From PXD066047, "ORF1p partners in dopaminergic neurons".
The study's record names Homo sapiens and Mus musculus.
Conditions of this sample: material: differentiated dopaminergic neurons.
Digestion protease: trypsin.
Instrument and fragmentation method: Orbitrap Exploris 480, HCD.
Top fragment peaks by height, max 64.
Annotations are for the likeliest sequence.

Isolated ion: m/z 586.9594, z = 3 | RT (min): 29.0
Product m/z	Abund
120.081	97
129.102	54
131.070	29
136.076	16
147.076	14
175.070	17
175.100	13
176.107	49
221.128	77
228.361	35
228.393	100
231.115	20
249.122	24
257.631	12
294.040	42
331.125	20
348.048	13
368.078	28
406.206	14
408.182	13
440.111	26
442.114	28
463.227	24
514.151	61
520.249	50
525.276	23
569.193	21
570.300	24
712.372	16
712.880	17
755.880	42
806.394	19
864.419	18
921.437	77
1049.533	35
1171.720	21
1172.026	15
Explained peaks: 406.206 -> y4, 463.227 -> y5 +G, 520.249 -> y6 +G, 864.419 -> y10, 921.437 -> y11 +G, 1049.533 -> y12 +K, 525.276 -> y12²⁺, 712.372 -> y16²⁺, 755.880 -> y17²⁺ +S, 806.394 -> y18²⁺ +T, 249.122 -> b2 +FT, 231.115 -> b2-H2O, 221.128 -> a2, 147.076 -> int. SS-CO, 175.070 -> int. SS, 120.081 -> imm. F, 712.880 -> y16²⁺ isotope
Best hit: FTSSSSIKGSSGLGGGSSR [0.99]
PTMs: none | Observed mass: 1757.856 Da | Residues whose order the peaks leave open: S4-I7, S10-L13, G16-R19